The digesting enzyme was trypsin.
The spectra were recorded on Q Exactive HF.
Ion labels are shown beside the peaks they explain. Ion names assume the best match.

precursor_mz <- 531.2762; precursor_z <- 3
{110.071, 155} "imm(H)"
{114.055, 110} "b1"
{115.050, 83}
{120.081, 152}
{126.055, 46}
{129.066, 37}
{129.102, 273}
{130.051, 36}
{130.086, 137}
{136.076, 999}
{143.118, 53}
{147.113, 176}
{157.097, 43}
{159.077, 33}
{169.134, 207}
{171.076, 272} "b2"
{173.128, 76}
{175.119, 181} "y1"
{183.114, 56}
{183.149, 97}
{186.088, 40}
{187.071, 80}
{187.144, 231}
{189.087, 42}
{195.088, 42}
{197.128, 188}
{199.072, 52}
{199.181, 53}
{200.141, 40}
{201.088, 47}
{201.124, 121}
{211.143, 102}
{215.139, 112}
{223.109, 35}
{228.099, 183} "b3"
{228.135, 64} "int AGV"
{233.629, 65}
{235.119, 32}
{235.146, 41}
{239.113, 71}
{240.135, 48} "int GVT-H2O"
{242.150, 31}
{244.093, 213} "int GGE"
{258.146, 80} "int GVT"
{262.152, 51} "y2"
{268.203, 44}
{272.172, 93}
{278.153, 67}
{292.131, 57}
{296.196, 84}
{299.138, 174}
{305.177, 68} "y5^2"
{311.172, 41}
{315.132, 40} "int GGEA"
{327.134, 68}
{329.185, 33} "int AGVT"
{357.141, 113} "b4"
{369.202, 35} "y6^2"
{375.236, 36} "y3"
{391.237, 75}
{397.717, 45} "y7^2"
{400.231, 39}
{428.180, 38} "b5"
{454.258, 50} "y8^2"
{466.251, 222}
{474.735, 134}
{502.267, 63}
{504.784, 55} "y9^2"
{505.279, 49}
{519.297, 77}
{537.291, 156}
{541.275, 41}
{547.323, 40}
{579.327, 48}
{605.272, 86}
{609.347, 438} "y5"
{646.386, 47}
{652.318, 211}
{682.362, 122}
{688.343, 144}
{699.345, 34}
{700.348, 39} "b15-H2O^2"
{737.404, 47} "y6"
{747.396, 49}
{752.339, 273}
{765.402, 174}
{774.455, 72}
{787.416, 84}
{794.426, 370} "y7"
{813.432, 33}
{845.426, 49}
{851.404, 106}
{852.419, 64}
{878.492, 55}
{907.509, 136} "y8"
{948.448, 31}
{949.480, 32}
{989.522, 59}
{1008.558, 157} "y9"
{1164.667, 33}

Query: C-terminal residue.
It is arginine (R).

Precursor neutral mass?
Neutral mass = 3 × (m/z − 1.00728) = 1590.807 Da.

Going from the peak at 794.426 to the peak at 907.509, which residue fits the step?
gap=113.083; residue=leucine or isoleucine (L/I); residue mass=113.084

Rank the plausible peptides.
(ac)-AGGEAGVTLGQPHLSR
Conf.: high

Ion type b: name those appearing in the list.
b1, b2, b3, b4 and b5.

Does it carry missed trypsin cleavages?
Missed cleavages: none.